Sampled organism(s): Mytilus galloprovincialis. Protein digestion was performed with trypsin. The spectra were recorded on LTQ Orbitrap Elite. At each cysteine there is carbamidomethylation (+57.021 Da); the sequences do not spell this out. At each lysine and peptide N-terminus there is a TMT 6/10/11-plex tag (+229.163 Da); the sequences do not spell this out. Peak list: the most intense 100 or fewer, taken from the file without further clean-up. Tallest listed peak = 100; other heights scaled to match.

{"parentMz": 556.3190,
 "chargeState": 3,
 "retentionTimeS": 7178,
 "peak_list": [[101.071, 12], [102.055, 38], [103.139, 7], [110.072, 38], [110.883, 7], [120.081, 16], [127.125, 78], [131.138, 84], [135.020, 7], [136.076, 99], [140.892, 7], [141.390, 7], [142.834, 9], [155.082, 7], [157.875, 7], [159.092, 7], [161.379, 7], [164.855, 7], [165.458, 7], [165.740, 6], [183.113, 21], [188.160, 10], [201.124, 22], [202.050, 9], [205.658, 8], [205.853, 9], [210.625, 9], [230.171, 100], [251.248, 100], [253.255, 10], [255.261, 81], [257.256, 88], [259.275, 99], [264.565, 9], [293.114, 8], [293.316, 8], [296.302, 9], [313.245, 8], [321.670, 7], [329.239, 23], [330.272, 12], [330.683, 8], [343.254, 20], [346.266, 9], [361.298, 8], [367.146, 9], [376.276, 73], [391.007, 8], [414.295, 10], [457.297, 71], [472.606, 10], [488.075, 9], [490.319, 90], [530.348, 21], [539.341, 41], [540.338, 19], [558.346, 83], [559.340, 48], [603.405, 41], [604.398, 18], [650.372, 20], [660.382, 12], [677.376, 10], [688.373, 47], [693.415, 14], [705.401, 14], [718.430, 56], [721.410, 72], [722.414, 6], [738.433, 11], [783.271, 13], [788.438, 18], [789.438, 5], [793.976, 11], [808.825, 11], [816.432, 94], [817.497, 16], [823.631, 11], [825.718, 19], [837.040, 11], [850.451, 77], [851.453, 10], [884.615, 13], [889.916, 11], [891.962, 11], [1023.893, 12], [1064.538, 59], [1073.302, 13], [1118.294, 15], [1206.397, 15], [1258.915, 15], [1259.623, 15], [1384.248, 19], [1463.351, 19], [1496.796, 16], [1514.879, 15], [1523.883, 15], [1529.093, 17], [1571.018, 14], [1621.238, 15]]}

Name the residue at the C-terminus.
K = lysine.

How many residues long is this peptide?
The peptide is 10 residues long.

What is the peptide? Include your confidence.
VQTYEVDLNK
Reliability: 0.99

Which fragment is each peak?
230.171: intact tag, 136.076: imm. Y, 490.319: y2, 131.138: tag reporter, 558.346: b3, 127.125: tag reporter, 850.451: b5, 376.276: y1, 721.410: b4, 457.297: b2, 1064.538: b7, 718.430: y4, 603.405: y3, 102.055: imm. E, 329.239: b1, 530.348: a3, 540.338: b3-H2O, 817.497: y5, 693.415: a4, 101.071: imm. Q, 851.453: b5 isotope, 722.414: b4 isotope

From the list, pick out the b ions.
b1, b2, b3, b4, b5 and b7.

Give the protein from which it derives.
Succinate dehydrogenase [ubiquinone] iron-sulfur subunit, mitochondrial (MGAL_10B013957, A0A8B6BH70), residues 56 to 65.

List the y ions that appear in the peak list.
y1, y2, y3, y4 and y5.

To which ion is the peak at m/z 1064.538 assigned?
The signal at m/z 1064.538 is annotated b7: the first 7 residues (VQTYEVD), charge 1+.